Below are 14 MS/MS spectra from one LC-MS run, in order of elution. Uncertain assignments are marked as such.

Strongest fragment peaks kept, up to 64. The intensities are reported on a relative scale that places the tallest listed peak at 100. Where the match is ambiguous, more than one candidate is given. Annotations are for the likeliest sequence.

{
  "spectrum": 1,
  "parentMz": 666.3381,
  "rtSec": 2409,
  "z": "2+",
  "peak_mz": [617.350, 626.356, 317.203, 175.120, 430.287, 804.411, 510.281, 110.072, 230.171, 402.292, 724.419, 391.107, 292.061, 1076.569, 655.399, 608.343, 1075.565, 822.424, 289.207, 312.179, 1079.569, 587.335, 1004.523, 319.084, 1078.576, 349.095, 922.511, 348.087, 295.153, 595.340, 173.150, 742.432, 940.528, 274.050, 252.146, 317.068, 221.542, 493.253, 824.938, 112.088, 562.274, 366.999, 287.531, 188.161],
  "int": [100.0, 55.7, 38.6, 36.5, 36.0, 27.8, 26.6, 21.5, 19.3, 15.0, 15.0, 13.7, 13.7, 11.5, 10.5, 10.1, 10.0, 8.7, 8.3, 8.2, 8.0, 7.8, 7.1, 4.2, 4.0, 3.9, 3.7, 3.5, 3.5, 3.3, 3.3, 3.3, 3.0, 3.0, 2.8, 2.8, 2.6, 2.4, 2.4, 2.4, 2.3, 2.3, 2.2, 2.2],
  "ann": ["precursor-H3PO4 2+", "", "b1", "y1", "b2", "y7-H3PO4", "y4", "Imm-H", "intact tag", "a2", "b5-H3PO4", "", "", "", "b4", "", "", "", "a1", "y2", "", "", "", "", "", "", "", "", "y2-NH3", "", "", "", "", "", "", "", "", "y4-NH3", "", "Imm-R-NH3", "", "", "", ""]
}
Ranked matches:
1) [TMT6plex]-SLPQS[Phospho]PTHR (0.99)
Chemical formula: C51[13C]4H92N16[15N]O19P | Theoretical neutral mass: 1330.6598 Da | Precursor mass error: +1.4 ppm | Bonds covered: 6 of 8

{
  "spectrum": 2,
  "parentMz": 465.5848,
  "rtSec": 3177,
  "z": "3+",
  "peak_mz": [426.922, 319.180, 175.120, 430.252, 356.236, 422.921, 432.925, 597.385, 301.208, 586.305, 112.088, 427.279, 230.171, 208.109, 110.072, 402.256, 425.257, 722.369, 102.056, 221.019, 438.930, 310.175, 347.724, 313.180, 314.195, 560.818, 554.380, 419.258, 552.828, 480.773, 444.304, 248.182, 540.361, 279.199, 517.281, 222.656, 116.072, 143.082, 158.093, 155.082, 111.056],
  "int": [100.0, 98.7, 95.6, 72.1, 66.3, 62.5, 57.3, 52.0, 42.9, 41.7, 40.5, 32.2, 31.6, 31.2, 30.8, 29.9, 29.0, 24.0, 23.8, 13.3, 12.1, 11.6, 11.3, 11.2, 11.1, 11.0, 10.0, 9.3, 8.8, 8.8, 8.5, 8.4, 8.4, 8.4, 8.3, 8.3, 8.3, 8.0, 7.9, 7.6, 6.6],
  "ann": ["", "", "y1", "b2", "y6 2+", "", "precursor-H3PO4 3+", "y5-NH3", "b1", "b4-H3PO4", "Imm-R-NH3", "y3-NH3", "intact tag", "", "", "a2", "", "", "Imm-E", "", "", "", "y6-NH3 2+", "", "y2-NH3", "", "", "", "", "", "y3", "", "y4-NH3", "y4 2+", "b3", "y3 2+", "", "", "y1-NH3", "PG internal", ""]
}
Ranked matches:
1) [TMT6plex]-AESS[Phospho]PGLLRR (0.98)
Chemical formula: C53[13C]4H101N17[15N]O20P | Theoretical neutral mass: 1393.7282 Da | Precursor mass error: +3.2 ppm | Bonds covered: 7 of 9

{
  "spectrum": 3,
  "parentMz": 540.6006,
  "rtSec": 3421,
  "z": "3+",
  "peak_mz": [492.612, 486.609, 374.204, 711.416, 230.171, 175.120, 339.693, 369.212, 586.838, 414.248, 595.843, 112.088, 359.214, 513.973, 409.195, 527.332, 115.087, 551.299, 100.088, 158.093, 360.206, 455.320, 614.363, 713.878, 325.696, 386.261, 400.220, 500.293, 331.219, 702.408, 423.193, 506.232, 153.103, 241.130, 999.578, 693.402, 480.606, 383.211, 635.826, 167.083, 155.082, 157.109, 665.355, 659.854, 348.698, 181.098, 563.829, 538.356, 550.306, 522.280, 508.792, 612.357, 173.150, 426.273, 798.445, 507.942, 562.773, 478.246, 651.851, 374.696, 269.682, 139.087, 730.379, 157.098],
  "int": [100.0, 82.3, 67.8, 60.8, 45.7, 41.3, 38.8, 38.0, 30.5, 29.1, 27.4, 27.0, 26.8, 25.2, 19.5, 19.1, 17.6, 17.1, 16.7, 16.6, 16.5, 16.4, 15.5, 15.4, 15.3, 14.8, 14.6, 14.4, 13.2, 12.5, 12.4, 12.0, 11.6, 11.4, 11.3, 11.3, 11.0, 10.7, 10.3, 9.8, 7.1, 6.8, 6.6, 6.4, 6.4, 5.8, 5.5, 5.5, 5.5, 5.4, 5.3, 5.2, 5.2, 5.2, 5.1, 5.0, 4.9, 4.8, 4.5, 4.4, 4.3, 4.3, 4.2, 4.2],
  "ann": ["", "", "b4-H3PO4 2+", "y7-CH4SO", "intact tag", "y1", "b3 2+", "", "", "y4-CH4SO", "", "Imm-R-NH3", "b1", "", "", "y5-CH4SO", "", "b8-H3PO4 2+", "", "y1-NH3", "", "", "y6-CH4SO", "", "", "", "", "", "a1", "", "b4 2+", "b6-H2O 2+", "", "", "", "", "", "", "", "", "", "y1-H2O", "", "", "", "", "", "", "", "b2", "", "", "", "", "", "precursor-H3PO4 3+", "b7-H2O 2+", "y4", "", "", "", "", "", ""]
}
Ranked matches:
1) [TMT6plex]-EYRS[Phospho]PSLGVM[Oxidation]R (0.95)
Chemical formula: C63[13C]4H112N18[15N]O23PS | Theoretical neutral mass: 1618.7741 Da | Precursor mass error: +3.6 ppm | Bonds covered: 6 of 10

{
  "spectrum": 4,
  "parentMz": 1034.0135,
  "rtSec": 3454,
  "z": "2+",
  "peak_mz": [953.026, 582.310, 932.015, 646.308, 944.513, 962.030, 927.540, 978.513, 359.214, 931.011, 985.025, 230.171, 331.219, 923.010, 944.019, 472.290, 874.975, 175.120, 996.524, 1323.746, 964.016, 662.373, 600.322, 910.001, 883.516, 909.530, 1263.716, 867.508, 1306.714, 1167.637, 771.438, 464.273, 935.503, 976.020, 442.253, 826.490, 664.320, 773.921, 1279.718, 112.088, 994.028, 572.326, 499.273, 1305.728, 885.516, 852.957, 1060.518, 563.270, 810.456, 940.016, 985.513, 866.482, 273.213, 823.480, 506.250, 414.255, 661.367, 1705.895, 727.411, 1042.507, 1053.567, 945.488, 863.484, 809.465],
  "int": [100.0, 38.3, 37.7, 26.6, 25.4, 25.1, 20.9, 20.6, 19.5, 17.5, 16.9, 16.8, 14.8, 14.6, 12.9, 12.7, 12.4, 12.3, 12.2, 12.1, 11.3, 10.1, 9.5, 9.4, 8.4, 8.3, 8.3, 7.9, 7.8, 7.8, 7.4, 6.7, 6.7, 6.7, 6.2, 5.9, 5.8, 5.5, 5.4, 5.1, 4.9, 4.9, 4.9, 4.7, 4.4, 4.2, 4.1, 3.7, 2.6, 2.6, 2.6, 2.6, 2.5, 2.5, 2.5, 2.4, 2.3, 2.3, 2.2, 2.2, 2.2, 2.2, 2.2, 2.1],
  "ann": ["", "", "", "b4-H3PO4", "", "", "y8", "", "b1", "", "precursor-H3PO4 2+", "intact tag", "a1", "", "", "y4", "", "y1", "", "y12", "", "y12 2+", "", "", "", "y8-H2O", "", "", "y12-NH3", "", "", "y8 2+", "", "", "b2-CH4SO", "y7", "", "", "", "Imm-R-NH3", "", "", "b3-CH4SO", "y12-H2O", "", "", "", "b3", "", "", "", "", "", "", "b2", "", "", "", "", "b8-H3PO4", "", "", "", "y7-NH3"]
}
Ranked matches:
1) [TMT6plex]-EM[Oxidation]GT[Phospho]PLADTPTRPVTR (0.80)
2) [TMT6plex]-EM[Oxidation]GTPLADT[Phospho]PTRPVTR (0.15)
The fragments leave the site open.

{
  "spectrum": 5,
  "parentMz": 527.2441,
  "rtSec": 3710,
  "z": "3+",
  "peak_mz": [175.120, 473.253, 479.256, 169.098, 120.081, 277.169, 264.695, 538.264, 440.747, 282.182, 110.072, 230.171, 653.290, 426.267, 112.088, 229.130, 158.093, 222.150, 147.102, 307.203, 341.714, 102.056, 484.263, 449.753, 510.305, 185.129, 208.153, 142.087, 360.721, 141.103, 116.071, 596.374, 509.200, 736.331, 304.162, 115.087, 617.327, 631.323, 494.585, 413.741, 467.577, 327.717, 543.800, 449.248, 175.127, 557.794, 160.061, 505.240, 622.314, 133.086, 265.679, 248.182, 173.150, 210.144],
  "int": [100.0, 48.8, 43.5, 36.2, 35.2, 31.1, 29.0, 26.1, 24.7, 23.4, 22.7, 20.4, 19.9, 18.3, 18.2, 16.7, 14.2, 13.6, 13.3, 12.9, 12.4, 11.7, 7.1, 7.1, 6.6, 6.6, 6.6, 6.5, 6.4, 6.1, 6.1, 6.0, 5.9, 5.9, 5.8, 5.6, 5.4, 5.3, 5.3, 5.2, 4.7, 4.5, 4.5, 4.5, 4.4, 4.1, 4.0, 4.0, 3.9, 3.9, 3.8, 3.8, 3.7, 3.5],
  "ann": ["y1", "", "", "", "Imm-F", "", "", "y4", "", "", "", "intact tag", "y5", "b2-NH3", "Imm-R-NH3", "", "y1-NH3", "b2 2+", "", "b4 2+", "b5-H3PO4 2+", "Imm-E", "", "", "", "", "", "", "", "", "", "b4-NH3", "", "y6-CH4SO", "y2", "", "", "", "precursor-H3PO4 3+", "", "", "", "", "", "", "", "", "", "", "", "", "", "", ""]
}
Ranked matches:
1) [TMT6plex]-GRLGS[Phospho]M[Oxidation]DSFER (0.99)
Chemical formula: C59[13C]4H104N18[15N]O24PS | Theoretical neutral mass: 1578.7064 Da | Precursor mass error: +2.5 ppm | Bonds covered: 6 of 10

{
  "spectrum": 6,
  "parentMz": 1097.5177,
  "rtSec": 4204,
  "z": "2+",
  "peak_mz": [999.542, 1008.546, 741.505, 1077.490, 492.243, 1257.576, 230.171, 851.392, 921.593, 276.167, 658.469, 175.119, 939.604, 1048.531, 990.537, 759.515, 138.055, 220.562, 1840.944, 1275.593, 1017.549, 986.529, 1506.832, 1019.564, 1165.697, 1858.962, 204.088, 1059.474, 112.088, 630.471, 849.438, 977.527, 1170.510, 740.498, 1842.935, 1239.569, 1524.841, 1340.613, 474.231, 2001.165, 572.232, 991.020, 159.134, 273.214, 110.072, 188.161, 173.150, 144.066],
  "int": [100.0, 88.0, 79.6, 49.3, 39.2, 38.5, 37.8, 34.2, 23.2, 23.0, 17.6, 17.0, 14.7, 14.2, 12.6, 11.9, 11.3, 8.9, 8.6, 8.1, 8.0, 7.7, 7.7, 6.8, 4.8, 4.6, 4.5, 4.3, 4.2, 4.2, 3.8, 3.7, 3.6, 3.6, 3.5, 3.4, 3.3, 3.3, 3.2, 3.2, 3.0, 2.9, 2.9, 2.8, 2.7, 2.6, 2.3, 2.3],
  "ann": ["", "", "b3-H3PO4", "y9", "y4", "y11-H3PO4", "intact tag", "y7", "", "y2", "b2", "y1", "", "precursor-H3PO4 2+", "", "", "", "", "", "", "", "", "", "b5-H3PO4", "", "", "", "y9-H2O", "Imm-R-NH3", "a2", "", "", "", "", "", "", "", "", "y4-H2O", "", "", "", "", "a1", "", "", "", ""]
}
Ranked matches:
1) [TMT6plex]-AK[TMT6plex]T[Phospho]PT[Phospho]PEPFDSETR (0.99)
Chemical formula: C84[13C]8H148N20[15N]2O35P2 | Theoretical neutral mass: 2193.0162 Da | Precursor mass error: +2.1 ppm | Bonds covered: 6 of 13

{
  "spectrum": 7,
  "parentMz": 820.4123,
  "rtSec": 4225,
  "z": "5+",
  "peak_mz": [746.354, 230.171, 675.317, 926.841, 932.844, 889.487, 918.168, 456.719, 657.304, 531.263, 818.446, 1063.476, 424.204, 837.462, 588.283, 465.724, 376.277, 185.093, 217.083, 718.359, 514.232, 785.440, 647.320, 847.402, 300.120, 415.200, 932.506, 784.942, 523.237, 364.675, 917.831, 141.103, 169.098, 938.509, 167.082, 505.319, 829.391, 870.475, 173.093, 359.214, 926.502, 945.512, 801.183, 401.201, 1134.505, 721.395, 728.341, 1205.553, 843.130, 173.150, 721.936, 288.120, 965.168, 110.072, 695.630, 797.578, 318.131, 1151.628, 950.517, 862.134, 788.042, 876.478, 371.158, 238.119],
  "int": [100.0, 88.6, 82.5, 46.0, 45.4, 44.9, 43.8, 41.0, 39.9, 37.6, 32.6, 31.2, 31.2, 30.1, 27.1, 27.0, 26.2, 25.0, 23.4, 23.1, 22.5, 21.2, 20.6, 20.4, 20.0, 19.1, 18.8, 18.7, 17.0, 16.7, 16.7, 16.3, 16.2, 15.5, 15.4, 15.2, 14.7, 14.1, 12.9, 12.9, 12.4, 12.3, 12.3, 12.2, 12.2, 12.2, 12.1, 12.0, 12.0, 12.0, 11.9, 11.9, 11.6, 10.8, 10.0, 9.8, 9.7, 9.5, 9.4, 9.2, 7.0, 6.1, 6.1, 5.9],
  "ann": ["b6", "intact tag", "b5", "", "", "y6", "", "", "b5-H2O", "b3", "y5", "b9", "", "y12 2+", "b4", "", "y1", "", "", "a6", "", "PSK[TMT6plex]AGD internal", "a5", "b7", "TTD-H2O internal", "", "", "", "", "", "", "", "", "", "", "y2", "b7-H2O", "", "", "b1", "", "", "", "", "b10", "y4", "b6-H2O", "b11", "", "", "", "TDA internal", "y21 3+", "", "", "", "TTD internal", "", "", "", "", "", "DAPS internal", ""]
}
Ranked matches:
1) [TMT6plex]-EGDGSATTDAAPATS[Phospho]PK[TMT6plex]AEEPSK[TMT6plex]AGDAPSEEK[TMT6plex] (0.75)
2) [TMT6plex]-EGDGSATTDAAPAT[Phospho]SPK[TMT6plex]AEEPSK[TMT6plex]AGDAPSEEK[TMT6plex] (0.10)
The fragments leave the site open.

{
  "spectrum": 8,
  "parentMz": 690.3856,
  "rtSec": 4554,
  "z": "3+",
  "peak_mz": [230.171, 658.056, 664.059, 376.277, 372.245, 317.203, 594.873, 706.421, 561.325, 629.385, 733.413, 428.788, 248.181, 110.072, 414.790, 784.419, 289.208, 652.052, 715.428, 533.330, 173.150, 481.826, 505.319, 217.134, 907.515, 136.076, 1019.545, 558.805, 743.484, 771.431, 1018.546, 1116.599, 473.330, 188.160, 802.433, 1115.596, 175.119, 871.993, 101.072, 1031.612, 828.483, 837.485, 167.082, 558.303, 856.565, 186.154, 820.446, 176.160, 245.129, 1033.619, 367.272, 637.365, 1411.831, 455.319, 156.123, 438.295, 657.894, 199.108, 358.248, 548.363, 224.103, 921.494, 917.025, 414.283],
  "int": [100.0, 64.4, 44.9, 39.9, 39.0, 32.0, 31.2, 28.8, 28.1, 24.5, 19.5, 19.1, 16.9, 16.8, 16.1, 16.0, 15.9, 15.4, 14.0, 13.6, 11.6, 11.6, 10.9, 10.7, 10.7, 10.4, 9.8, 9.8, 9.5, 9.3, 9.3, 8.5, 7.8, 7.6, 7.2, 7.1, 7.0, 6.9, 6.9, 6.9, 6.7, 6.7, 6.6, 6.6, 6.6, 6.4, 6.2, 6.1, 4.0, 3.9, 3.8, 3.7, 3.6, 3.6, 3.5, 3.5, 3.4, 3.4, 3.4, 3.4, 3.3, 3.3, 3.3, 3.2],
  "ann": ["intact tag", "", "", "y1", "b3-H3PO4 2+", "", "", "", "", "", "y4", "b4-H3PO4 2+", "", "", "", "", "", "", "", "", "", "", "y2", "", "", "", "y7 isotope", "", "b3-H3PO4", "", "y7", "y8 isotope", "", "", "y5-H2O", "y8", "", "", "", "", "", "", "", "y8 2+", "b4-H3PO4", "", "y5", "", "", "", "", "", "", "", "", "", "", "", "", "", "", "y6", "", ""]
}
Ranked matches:
1) [TMT6plex]-K[TMT6plex]SS[Phospho]LPPTSPMEK[TMT6plex] (0.80)
2) [TMT6plex]-K[TMT6plex]S[Phospho]SLPPTSPMEK[TMT6plex] (0.15)
The fragments leave the site open.

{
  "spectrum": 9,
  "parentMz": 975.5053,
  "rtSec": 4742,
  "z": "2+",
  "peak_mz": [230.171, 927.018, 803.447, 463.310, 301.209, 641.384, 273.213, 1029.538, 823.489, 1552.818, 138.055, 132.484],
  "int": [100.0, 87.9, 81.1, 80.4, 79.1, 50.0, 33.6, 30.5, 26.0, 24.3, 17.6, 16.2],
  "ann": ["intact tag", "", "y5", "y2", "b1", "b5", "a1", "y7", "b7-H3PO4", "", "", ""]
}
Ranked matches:
1) [TMT6plex]-APTAALS[Phospho]PEPQDSK[TMT6plex] (0.90)
Chemical formula: C76[13C]8H139N18[15N]2O30P | Theoretical neutral mass: 1948.9913 Da | Precursor mass error: +2.4 ppm | Bonds covered: 5 of 13

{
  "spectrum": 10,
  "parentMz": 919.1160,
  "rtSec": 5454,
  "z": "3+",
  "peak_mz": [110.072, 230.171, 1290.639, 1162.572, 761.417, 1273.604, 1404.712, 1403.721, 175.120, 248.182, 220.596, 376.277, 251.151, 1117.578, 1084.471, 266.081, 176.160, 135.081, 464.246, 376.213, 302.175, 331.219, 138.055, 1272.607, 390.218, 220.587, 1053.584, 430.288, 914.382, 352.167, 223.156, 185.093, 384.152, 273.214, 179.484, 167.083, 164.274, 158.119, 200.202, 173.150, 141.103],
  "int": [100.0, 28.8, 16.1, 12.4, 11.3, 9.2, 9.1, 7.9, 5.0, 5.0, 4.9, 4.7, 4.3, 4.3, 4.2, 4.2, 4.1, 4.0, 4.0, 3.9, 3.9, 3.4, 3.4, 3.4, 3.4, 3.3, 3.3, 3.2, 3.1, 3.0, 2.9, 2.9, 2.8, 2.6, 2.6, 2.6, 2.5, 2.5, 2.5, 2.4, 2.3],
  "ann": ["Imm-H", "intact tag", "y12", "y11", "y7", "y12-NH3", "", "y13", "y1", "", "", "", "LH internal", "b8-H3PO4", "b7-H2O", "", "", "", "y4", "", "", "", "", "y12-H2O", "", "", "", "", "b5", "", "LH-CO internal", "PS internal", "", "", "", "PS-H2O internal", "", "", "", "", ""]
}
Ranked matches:
1) [TMT6plex]-S[Phospho]M[Oxidation]QELSTLHIQGSEQPSLTTSR (0.75)
2) [TMT6plex]-SM[Oxidation]QELS[Phospho]TLHIQGSEQPSLTTSR (0.10)
The fragments leave the site open.

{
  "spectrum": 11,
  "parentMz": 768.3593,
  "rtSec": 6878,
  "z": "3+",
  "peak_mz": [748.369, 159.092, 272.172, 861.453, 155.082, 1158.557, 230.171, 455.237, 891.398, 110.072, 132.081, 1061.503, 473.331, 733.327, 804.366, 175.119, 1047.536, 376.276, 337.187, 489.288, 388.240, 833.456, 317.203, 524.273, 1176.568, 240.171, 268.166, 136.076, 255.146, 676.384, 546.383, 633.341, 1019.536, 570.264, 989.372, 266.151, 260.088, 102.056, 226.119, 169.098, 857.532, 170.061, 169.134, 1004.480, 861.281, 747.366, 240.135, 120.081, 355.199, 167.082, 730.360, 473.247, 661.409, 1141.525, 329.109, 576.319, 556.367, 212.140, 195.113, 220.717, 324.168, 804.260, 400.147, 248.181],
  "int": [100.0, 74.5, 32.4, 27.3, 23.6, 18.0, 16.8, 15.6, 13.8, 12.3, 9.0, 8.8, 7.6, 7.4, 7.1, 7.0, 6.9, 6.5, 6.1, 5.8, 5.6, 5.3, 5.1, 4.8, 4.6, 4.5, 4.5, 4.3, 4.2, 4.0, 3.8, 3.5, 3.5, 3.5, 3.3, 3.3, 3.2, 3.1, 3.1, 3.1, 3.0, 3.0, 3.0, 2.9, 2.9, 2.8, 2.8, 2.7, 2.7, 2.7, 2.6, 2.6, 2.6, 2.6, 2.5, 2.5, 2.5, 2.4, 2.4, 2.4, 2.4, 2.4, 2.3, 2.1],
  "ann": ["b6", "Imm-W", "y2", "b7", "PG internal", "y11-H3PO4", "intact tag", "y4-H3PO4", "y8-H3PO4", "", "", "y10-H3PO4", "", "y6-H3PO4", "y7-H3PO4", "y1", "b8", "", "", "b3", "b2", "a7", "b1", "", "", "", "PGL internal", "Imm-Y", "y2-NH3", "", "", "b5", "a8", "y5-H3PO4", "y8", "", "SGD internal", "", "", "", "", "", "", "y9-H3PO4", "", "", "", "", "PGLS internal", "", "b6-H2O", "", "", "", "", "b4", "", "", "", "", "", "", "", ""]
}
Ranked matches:
1) [TMT6plex]-SATSGDIWPGLSAYDNS[Phospho]PR (0.99)
Chemical formula: C94[13C]4H149N25[15N]O36P | Theoretical neutral mass: 2302.0470 Da | Precursor mass error: +3.9 ppm | Bonds covered: 11 of 18

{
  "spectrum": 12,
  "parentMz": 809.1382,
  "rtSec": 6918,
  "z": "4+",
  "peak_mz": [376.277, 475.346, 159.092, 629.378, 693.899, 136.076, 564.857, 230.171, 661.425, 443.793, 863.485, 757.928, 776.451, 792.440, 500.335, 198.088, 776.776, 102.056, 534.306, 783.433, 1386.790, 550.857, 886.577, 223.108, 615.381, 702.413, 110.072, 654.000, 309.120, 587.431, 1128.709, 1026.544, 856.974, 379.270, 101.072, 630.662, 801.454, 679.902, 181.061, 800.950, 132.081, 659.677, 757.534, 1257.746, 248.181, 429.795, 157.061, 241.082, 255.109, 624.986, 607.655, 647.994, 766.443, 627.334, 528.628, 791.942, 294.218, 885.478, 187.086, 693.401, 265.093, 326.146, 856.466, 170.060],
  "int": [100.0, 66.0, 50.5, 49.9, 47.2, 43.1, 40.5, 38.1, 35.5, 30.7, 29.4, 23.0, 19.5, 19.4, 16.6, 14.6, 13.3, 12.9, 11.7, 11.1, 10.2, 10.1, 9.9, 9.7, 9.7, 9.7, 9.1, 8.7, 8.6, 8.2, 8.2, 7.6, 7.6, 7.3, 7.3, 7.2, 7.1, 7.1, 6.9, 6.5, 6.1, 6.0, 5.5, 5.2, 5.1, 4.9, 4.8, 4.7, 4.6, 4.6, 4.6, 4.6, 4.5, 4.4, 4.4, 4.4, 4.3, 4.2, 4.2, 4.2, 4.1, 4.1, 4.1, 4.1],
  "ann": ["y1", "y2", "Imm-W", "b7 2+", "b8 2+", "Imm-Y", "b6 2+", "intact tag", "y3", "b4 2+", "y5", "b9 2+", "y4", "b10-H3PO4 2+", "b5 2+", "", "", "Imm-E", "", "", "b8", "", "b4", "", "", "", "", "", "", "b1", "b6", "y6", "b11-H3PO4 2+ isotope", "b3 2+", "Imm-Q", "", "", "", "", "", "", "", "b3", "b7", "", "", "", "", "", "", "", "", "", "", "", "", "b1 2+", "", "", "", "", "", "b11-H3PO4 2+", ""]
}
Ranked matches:
1) [TMT6plex]-K[TMT6plex]VAELEEEQS[Phospho]QGSS[Phospho]SYSDWVK[TMT6plex] (0.35)
2) [TMT6plex]-K[TMT6plex]VAELEEEQS[Phospho]QGS[Phospho]SSYSDWVK[TMT6plex] (0.30)
3) [TMT6plex]-K[TMT6plex]VAELEEEQS[Phospho]QGSSS[Phospho]YSDWVK[TMT6plex] (0.25)
The fragments leave the site open.

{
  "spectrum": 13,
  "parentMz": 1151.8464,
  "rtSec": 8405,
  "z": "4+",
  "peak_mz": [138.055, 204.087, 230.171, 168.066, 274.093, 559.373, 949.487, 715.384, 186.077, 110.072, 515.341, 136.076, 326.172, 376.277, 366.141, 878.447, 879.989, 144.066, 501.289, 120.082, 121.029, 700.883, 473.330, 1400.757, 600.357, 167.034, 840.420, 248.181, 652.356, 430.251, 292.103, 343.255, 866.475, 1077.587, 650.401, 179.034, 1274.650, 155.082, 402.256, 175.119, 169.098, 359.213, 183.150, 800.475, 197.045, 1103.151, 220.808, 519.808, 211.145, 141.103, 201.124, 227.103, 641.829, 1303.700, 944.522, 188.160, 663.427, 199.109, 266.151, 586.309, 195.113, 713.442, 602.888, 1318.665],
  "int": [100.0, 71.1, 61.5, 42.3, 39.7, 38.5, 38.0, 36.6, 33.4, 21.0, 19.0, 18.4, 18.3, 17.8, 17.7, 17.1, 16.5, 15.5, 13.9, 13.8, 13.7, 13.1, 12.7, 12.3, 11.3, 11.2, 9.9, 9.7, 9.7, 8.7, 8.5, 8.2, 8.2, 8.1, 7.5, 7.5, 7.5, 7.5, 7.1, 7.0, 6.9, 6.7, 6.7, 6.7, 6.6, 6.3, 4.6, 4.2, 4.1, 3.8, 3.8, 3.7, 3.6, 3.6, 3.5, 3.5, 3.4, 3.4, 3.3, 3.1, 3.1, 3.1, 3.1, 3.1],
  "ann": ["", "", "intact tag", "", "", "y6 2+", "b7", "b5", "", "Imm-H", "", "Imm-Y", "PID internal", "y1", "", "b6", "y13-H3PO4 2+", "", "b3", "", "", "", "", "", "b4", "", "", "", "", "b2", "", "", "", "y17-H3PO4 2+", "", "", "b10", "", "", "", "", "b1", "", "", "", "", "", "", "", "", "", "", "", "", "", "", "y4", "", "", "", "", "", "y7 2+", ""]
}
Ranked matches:
1) [TMT6plex]-EAAVDYAPIDITVNLDAGASHGPLQPDS[Phospho]ASDSPK[TMT6plex]SSLK[TMT6plex] (0.40)
2) [TMT6plex]-EAAVDYAPIDITVNLDAGASHGPLQPDSAS[Phospho]DSPK[TMT6plex]SSLK[TMT6plex] (0.35)
3) [TMT6plex]-EAAVDYAPIDITVNLDAGASHGPLQPDSASDS[Phospho]PK[TMT6plex]SSLK[TMT6plex] (0.15)
The fragments leave the site open.

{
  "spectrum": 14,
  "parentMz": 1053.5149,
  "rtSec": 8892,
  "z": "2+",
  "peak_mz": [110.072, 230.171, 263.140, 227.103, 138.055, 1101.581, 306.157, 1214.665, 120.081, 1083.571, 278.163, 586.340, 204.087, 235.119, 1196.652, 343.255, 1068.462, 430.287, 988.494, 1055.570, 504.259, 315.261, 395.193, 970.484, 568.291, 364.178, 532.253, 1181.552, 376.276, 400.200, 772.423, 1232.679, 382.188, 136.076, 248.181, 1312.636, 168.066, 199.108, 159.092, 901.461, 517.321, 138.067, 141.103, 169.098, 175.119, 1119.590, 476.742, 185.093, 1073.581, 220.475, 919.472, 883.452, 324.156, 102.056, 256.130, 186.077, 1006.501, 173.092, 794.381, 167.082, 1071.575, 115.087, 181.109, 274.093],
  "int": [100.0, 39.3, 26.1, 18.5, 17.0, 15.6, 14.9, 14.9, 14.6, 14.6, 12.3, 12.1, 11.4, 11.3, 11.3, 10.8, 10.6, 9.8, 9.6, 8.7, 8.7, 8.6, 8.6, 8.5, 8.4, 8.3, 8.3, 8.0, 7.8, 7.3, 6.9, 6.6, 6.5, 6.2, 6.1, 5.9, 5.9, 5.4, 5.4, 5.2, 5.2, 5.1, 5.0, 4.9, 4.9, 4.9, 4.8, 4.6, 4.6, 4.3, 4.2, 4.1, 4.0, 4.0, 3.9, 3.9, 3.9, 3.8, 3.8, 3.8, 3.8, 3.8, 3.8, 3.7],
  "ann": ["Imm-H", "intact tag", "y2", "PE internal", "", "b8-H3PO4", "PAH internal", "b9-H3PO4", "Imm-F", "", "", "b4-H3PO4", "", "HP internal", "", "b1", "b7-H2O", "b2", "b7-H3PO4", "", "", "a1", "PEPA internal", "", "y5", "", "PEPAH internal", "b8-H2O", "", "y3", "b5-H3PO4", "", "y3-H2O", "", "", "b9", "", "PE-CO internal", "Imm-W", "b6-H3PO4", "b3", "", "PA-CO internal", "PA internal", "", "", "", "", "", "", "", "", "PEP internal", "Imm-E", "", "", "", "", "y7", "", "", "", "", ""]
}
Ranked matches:
1) [TMT6plex]-LSSS[Phospho]WESLLPEPAHPF (0.90)
2) [TMT6plex]-LSSSWES[Phospho]LLPEPAHPF (0.05)
The fragments leave the site open.
Chemical formula: C92[13C]4H142N20[15N]O30P | Theoretical neutral mass: 2105.0074 Da | Precursor mass error: +3.7 ppm | Bonds covered: 7 of 15

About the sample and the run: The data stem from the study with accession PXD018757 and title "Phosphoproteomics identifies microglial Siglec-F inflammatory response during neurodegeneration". Origin (species): Mus musculus. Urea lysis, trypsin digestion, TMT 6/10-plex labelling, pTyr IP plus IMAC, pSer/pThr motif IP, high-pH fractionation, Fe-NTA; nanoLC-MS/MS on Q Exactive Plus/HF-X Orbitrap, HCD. Experimental condition: method: TMT labelled, phosphopeptide enrichment, LC-MS/MS. Peptides were generated by digestion with trypsin. Dissociation method: HCD.